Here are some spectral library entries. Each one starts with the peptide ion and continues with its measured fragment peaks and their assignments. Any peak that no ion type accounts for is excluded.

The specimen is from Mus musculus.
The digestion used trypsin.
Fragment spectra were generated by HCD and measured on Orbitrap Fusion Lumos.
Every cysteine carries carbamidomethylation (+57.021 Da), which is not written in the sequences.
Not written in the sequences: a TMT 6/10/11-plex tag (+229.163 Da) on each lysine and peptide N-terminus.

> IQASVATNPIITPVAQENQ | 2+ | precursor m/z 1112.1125
147.076/5 <y1>
169.133/16 <internal PV-CO>
171.113/3 <internal VA>
183.149/9 <internal PI-CO>
197.128/14 <internal PV>
199.108/4 <internal TP>
200.103/11 <internal QA>
211.144/5 <internal PI>
216.098/3 <internal TN>
230.170/18 <cleaved tag>
244.093/12 <y2-NH3>
258.108/4 <internal QE>
261.119/11 <y2>
268.166/11 <internal PVA>
280.166/6 <internal TPV-H2O>
298.176/6 <internal TPV>
315.260/7 <a1>
329.145/6 <internal AQE>
343.254/14 <b1>
369.213/6 <internal TPVA>
372.152/4 <y3-H2O>
373.135/4 <y3-NH3>
390.162/4 <y3>
396.224/13 <internal PVAQ>
443.189/4 <internal AQEN>
471.313/26 <b2>
500.211/5 <y4-H2O>
514.356/8 <a3>
525.267/9 <internal PVAQE>
542.351/22 <b3>
572.229/4 <y5-NH3>
589.257/3 <y5>
601.387/4 <a4>
611.371/9 <b4-H2O>
629.382/42 <b4>
639.308/3 <internal PVAQEN>
700.456/12 <a5>
710.440/12 <b5-H2O>
728.451/58 <b5>
771.492/4 <a6>
785.379/9 <y7>
799.488/52 <b6>
872.540/5 <a7>
882.525/14 <b7-H2O>
886.424/5 <y8>
900.535/41 <b7>
986.585/14 <a8>
996.567/22 <b8-H2O>
997.556/8 <b8-NH3>
1014.578/100 <b8>
1196.721/7 <a10>
1207.690/6 <b10-NH3>
1224.715/26 <b10>
1320.770/4 <b11-NH3>
1337.797/10 <b11>
1438.838/4 <b12>
Certainty: near certain, 99%

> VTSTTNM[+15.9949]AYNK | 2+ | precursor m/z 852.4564
230.170/100 <cleaved tag>
301.244/35 <a1>
329.239/35 <b1>
376.276/38 <y1>
430.287/23 <b2>
473.292/4 <y2-NH3>
489.324/5 <a3>
490.320/25 <y2>
517.319/14 <b3>
590.371/5 <a4>
600.355/4 <b4-H2O>
618.367/10 <b4>
653.382/17 <y3>
691.418/4 <a5>
719.414/10 <b5>
724.421/14 <y4>
805.462/12 <a6>
806.464/12 <a6 M+1>
807.456/10 <y5-CH4SO>
808.459/10 <y5-CH4SO M+1>
815.444/5 <b6-H2O>
820.458/9 <parent-CH4SO++>
833.457/11 <b6>
916.492/7 <b7-CH4SO>
921.501/7 <y6-CH4SO>
987.529/9 <b8-CH4SO>
1022.547/6 <y7-CH4SO>
1123.595/10 <y8-CH4SO>
1210.624/5 <y9-CH4SO>
1311.672/14 <y10-CH4SO>
Certainty: near certain, 99%

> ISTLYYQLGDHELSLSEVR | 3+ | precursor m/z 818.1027
136.076/61 <imm. Y>
158.092/4 <y1-NH3>
175.119/14 <y1>
201.124/5 <internal LS>
230.170/31 <cleaved tag>
239.114/4 <internal HE-CO>
257.161/3 <y2-NH3>
267.109/7 <internal HE>
274.187/30 <y2>
292.129/7 <internal YQ>
310.115/4 <internal GDH>
315.260/10 <a1>
343.255/13 <b1>
362.183/4 <internal HEL-H2O>
380.193/3 <internal HEL>
382.136/3 <internal DHE>
430.286/11 <b2>
439.157/3 <internal GDHE>
490.262/4 <y4>
503.339/4 <a3>
513.325/6 <b3-H2O>
531.334/30 <b3>
535.287/8 <y9++>
603.348/9 <y5>
616.424/7 <a4>
626.409/8 <b4-H2O>
644.418/79 <b4>
677.853/4 <y12++>
690.378/30 <y6>
732.874/4 <y13-H2O++>
760.901/10 <b11++>
779.486/12 <a5>
785.451/6 <y7-H2O>
803.462/47 <y7>
807.481/100 <b5>
816.417/3 <b12-H2O++>
825.422/13 <b12++>
881.962/5 <b13++>
914.495/8 <y8-H2O>
915.484/3 <y8-NH3>
916.476/5 <b14-H2O++>
932.505/48 <y8>
942.551/9 <a6>
970.545/37 <b6>
973.016/3 <b15-H2O++>
1052.534/4 <y9-NH3>
1069.563/39 <y9>
1098.603/25 <b7>
1184.590/9 <y10>
1211.688/6 <b8>
1223.604/5 <y11-H2O>
1241.612/43 <y11>
1268.710/4 <b9>
1336.688/3 <y12-H2O>
1354.696/24 <y12>
1366.706/3 <b10-NH3>
1383.735/23 <b10>
1465.738/5 <y13-NH3>
1482.759/6 <y13>
1645.817/4 <y14>
Certainty: near certain, 99%